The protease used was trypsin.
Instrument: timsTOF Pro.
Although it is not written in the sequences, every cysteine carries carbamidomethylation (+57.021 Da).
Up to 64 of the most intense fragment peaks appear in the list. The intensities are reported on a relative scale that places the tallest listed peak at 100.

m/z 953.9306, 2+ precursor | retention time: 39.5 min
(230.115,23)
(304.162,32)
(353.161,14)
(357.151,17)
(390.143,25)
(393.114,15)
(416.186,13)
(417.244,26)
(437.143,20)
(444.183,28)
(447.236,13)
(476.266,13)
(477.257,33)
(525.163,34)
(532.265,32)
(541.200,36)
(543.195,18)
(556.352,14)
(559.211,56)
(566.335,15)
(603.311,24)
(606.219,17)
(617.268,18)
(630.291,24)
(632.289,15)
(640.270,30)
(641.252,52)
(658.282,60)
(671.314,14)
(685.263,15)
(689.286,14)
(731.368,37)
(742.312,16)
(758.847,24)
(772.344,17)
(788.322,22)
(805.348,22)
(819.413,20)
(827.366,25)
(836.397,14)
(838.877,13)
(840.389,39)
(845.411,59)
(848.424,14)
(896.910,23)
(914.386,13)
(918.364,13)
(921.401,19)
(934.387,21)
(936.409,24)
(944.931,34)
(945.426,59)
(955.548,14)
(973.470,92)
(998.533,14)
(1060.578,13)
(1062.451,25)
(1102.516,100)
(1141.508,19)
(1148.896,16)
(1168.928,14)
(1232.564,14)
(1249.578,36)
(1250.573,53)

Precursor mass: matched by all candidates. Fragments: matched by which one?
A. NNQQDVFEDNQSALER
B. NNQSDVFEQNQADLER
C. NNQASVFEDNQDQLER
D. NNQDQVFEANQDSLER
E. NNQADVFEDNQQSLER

Final answer: B, NNQSDVFEQNQADLER. Tally of matched b and y ions: 4 for A, 16 for B, 4 for C, 4 for D and 4 for E.

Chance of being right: 99%
Marked peaks:
| m/z | ion |
|---|---|
| 304.162 | y2 |
| 357.151 | b3 |
| 416.186 | a4 |
| 417.244 | y3 |
| 444.183 | b4 |
| 541.200 | b5-H2O |
| 559.211 | b5 |
| 603.311 | y5 |
| 640.270 | b6-H2O |
| 641.252 | b6-NH3 |
| 658.282 | b6 |
| 731.368 | y6 |
| 788.322 | b7-NH3 |
| 805.348 | b7 |
| 845.411 | y7 |
| 896.910 | y15++ |
| 934.387 | b8 |
| 944.931 | prec-H2O++ |
| 945.426 | prec-NH3++ |
| 973.470 | y8 |
| 1062.451 | b9 |
| 1102.516 | y9 |
| 1232.564 | y10-NH3 |
| 1249.578 | y10 |
| 1250.573 | y10 isotope |